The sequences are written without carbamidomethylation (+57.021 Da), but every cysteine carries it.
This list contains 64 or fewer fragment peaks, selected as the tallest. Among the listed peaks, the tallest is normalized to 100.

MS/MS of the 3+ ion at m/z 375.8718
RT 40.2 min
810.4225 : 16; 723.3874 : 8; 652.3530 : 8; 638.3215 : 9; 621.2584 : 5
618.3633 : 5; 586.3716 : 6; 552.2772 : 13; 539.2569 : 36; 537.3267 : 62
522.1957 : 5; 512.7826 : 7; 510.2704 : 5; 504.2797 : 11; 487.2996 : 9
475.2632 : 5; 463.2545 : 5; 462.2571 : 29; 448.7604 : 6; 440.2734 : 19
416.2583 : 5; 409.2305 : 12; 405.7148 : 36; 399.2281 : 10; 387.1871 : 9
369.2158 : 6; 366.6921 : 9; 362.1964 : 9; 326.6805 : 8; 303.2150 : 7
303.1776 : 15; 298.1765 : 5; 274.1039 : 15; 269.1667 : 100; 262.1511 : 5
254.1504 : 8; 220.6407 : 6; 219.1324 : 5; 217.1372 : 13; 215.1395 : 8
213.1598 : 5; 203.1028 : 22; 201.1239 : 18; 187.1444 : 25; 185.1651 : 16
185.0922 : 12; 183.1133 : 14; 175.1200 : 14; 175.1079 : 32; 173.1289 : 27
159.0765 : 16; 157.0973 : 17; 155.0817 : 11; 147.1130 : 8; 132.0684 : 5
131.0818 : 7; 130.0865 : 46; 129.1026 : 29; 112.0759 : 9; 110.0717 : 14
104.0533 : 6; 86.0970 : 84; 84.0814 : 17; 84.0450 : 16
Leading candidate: TTLSADPHRK [very high, 99%]
Molecular formula: C47H80N16O16
Calculated mass: 1124.5938 Da
Precursor mass error: -0.2 ppm
Matched intensity: 70%
Backbone bonds with an ion: 9 of 9
Observed mass: 1124.594 Da
Residues whose order the peaks leave open: none
Annotated peaks: 84.0814 [imm K-NH3], 86.0970 [imm L/I], 110.0717 [imm H], 129.1026 [y1-H2O], 130.0865 [y1-NH3], 131.0818 [SA-CO internal], 147.1130 [y1], 159.0765 [SA internal], 173.1289 [LS-CO internal], 175.1079 [a2], 183.1133 [LS-H2O internal], 185.0922 [b2-H2O], 187.1444 [TL-CO internal], 201.1239 [LS internal], 203.1028 [b2], 215.1395 [TL internal], 220.6407 [y3²⁺], 269.1667 [y4²⁺], 274.1039 [SAD internal], 298.1765 [b3-H2O], 303.2150 [y2], 326.6805 [y5²⁺], 362.1964 [y6²⁺], 387.1871 [LSAD internal], 405.7148 [y7²⁺], 440.2734 [y3], 462.2571 [y8²⁺], 512.7826 [y9²⁺], 537.3267 [y4], 652.3530 [y5], 723.3874 [y6], 810.4225 [y7]

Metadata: Organism(s): Staphylococcus aureus. Sample conditions: material: cytoplasmic proteins; method: label-free nanoLC-MS/MS. Digestion protease: trypsin.